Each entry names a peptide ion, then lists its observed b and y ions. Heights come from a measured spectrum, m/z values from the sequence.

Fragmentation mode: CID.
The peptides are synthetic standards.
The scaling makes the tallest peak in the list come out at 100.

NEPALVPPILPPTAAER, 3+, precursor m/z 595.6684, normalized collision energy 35
m=175.119;h=1 "y1+"
m=244.093;h=15 "b2+"
m=274.145;h=1 "y5++"
m=304.162;h=1 "y2+"
m=341.146;h=2 "b3+"
m=371.198;h=59 "y7++"
m=375.199;h=2 "y3+"
m=412.183;h=2 "b4+"
m=427.740;h=8 "y8++"
m=446.236;h=2 "y4+"
m=484.282;h=2 "y9++"
m=525.267;h=10 "b5+"
m=547.283;h=5 "y5+"
m=581.335;h=83 "y11++"
m=624.335;h=51 "b6+"
m=630.869;h=12 "y12++"
m=644.336;h=5 "y6+"
m=687.411;h=5 "y13++"
m=721.388;h=3 "b7+"
m=741.389;h=44 "y7+"
m=771.456;h=100 "y15++"
m=818.441;h=2 "b8+"
m=854.473;h=2 "y8+"
m=931.525;h=22 "b9+"
m=967.557;h=1 "y9+"
m=1044.609;h=28 "b10+"
m=1064.610;h=1 "y10+"
m=1161.663;h=1 "y11+"

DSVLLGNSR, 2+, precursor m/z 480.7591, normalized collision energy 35
m=175.119;h=1 "y1+"
m=203.066;h=1 "b2+"
m=217.111;h=1 "y4++"
m=262.151;h=4 "y2+"
m=273.653;h=1 "y5++"
m=302.135;h=14 "b3+"
m=330.195;h=1 "y6++"
m=376.194;h=7 "y3+"
m=379.730;h=11 "y7++"
m=415.219;h=29 "b4+"
m=423.246;h=1 "y8++"
m=433.215;h=100 "y4+"
m=528.303;h=58 "b5+"
m=546.299;h=44 "y5+"
m=585.324;h=5 "b6+"
m=659.383;h=36 "y6+"
m=699.367;h=3 "b7+"
m=758.452;h=3 "y7+"
m=786.399;h=1 "b8+"

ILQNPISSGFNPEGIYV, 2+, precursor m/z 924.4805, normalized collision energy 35
m=281.150;h=27 "y2+"
m=355.234;h=5 "b3+"
m=394.234;h=1 "y3+"
m=451.255;h=4 "y4+"
m=469.277;h=9 "b4+"
m=566.330;h=3 "b5+"
m=580.298;h=2 "y5+"
m=677.350;h=76 "y6+"
m=679.414;h=29 "b6+"
m=766.446;h=20 "b7+"
m=791.393;h=45 "y7+"
m=853.478;h=20 "b8+"
m=910.499;h=10 "b9+"
m=938.462;h=5 "y8+"
m=995.483;h=18 "y9+"
m=1057.568;h=43 "b10+"
m=1082.515;h=16 "y10+"
m=1169.547;h=34 "y11+"
m=1171.611;h=94 "b11+"
m=1268.663;h=2 "b12+"
m=1282.631;h=1 "y12+"
m=1379.684;h=11 "y13+"
m=1397.706;h=12 "b13+"
m=1454.727;h=12 "b14+"
m=1493.727;h=6 "y14+"
m=1567.812;h=100 "b15+"
m=1621.786;h=4 "y15+"
m=1734.870;h=1 "y16+"